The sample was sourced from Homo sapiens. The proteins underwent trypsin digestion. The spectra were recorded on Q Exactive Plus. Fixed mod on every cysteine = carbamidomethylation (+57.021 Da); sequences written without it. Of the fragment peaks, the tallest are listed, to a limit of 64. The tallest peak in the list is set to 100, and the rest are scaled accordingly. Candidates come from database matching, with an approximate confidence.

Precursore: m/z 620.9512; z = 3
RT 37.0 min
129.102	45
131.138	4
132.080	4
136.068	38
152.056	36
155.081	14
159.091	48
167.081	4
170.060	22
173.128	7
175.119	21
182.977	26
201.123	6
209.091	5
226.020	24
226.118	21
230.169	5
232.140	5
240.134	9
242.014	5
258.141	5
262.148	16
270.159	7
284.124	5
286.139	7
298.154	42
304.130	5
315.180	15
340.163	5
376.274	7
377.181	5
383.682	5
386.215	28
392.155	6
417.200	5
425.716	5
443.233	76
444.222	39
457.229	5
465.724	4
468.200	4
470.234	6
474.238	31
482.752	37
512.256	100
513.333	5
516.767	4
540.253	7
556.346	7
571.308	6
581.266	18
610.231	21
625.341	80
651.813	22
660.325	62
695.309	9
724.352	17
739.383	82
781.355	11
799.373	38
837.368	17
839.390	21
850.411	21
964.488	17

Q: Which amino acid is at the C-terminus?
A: Arginine, R.

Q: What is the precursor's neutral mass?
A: That works out to 1859.832 Da: (m/z − 1.00728) × 3.

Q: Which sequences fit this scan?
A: WKEPGSGGPQNLS(ph)GPGGR (confident, 99%)

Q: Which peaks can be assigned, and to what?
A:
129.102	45 ?
131.138	4 ?
132.080	4 ?
136.068	38 ?
152.056	36 ?
155.081	14 int(PG)
159.091	48 immonium W
167.081	4 ?
170.060	22 ?
173.128	7 ?
175.119	21 y1
182.977	26 ?
201.123	6 ?
209.091	5 ?
226.020	24 ?
226.118	21 int(PQ)
230.169	5 ?
232.140	5 y2
240.134	9 ?
242.014	5 ?
258.141	5 ?
262.148	16 ?
270.159	7 ?
284.124	5 int(EPG)
286.139	7 ?
298.154	42 b2-17
304.130	5 ?
315.180	15 b2
340.163	5 int(PQN)
376.274	7 ?
377.181	5 ?
383.682	5 ?
386.215	28 y4
392.155	6 ?
417.200	5 ?
425.716	5 ?
443.233	76 y5
444.222	39 b3
457.229	5 ?
465.724	4 ?
468.200	4 ?
470.234	6 ?
474.238	31 ?
482.752	37 y10-98^2+
512.256	100 y6-98
513.333	5 ?
516.767	4 ?
540.253	7 ?
556.346	7 ?
571.308	6 ?
581.266	18 b5-17
610.231	21 y6
625.341	80 y7-98
651.813	22 ?
660.325	62 y15-98^2+
695.309	9 ?
724.352	17 b7-18
739.383	82 y8-98
781.355	11 b8-18
799.373	38 b8
837.368	17 y8
839.390	21 ?
850.411	21 ?
964.488	17 y10-98

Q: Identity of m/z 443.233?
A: The ion y5 accounts for m/z 443.233: the last 5 residues (GPGGR), charge 1+.

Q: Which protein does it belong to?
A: Nonsense-mediated mRNA decay factor SMG9 (SMG9, Q9H0W8), residues 20 to 37.

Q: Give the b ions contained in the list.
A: b2, b3 and b8.